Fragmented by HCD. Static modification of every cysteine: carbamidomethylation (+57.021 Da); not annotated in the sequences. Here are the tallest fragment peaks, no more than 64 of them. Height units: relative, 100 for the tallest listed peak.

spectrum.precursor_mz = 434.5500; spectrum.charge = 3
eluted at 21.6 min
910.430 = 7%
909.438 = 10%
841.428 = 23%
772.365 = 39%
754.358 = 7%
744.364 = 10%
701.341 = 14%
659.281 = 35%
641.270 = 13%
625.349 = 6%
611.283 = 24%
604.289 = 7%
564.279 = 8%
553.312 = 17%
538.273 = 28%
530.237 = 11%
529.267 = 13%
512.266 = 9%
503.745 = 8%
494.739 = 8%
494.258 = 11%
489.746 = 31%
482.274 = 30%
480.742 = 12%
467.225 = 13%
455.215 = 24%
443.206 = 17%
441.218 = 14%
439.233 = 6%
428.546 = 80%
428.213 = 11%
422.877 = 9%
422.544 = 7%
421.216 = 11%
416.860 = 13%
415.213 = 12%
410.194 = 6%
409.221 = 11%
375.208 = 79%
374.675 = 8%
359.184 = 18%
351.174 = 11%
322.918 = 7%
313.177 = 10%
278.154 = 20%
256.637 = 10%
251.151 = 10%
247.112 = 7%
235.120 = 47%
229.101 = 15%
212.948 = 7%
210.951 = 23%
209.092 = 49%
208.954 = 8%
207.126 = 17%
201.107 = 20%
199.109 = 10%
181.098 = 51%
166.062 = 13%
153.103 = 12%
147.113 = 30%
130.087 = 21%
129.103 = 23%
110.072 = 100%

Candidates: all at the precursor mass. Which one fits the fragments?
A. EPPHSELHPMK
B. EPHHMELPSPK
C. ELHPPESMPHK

A, sequence EPPHSELHPMK. Count the b and y ions that match: 11 for A, 2 for B and 3 for C.

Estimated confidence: 0.99
Fragment assignments: y1 = 147.113; y2 = 278.154; y3 = 375.208; y4 = 512.266; y4^2 = 256.637; y5 = 625.349; y5^2 = 313.177; y7 = 841.428; y7^2 = 421.216; y8^2 = 489.746; y9^2 = 538.273; y9^3 = 359.184; y1-18 = 129.103; y1-17 = 130.087; y4-18 = 494.258; y8-18^2 = 480.742; y9-18^2 = 529.267; b2-18 = 209.092; b4-18 = 443.206; b5-18 = 530.237; b6-18 = 659.281; b7-18 = 772.365; b8-18^2 = 455.215; b9-18^2 = 503.745; a2 = 199.109; parent-18^3 = 428.546; PM-28 internal = 201.107; PH-28 internal = 207.126; PM internal = 229.101; PH internal = 235.120; LH internal = 251.151; HSEL internal = 467.225; PHSEL internal = 564.279; PHSELH internal = 701.341; immonium H = 110.072